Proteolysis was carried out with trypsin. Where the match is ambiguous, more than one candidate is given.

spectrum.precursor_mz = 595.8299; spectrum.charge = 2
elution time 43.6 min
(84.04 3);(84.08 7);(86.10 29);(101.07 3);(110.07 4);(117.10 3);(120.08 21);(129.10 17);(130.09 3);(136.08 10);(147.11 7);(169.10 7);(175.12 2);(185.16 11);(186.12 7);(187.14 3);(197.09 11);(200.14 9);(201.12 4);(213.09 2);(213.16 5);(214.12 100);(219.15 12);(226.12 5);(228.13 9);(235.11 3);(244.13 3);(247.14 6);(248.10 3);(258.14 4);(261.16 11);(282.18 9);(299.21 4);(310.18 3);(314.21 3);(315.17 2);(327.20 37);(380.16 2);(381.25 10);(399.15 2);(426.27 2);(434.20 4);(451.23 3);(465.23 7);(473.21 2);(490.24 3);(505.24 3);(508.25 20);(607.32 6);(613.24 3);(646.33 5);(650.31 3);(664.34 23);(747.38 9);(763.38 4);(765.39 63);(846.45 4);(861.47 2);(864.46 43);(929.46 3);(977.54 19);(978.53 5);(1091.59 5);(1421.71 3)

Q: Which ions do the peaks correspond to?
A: y1 at 147.11; y2 at 261.16; y3 at 451.23; y4 at 508.25; y5 at 607.32; y6 at 664.34; y7 at 765.39; y8 at 864.46; y9 at 977.54; y10 at 1091.59; b2 at 214.12; b3 at 327.20; b4 at 426.27; y1-H2O at 129.10; y1-NH3 at 130.09; y2-NH3 at 244.13; y3-NH3 at 434.20; y4-H2O at 490.24; y7-H2O at 747.38; y8-H2O at 846.45; b2-NH3 at 197.09; b3-NH3 at 310.18; a2 at 186.12; a3 at 299.21; int IV-CO at 185.16; int NI-CO at 200.14; int VT at 201.12; int IV at 213.16; int NI at 228.13; int GW[Trp->Kynurenin] at 248.10; int VTG at 258.14; int IVT at 314.21; int TGVG at 315.17; imm(K-NH3) at 84.08; imm(L/I) at 86.10

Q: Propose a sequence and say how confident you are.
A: VNIVTGVGW[Trp->Kynurenin]NK [90%]

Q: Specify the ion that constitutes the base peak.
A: The ion observed at m/z 214.12 is b2. It represents the first 2 residues (VN), charge 1+.

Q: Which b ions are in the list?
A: b2, b3 and b4.